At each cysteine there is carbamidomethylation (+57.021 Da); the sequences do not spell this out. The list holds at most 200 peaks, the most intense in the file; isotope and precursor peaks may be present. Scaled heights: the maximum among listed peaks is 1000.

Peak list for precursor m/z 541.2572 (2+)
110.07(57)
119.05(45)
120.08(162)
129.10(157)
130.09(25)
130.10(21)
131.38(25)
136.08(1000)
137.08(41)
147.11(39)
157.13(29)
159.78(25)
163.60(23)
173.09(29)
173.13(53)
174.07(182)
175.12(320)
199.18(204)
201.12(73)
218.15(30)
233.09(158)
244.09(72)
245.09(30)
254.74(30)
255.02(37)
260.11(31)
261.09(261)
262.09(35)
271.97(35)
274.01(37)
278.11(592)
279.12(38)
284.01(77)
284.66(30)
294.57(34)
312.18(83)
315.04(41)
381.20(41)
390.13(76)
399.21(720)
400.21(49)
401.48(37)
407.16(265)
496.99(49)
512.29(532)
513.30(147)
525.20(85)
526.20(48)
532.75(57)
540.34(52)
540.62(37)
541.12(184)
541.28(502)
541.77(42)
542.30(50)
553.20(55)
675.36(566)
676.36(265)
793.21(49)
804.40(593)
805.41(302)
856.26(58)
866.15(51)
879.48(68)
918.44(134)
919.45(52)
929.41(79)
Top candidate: YNEYISHR, probability 0.99
Modifications: none; Molecular formula: C48H68N14O15; Theoretical neutral mass: 1080.4989 Da; Share of listed intensity explained: 66%; Order taken from the database: none
Fragment ions: 175.12 [y1 +R] | 312.18 [y2 +H] | 399.21 [y3 +S] | 512.29 [y4 +I] | 675.36 [y5 +Y] | 804.40 [y6 +E] | 918.44 [y7 +N] | 278.11 [b2 +YN] | 407.16 [b3 +E] | 381.20 [y3-H2O] | 261.09 [b2-NH3] | 390.13 [b3-NH3] | 553.20 [b4-NH3] | 532.75 [precursor-NH3^2+] | 173.13 [int. IS-CO] | 201.12 [int. IS] | 244.09 [int. NE] | 110.07 [imm(H)] | 136.08 [imm(Y)] | 137.08 [imm(Y) isotope] | 245.09 [int. NE isotope] | 262.09 [b2-NH3 isotope] | 279.12 [b2 isotope] | 400.21 [y3 isotope] | 513.30 [y4 isotope] | 676.36 [y5 isotope] | 919.45 [y7 isotope]

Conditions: Sample species: Homo sapiens. The technique used to fragment the peptides was HCD.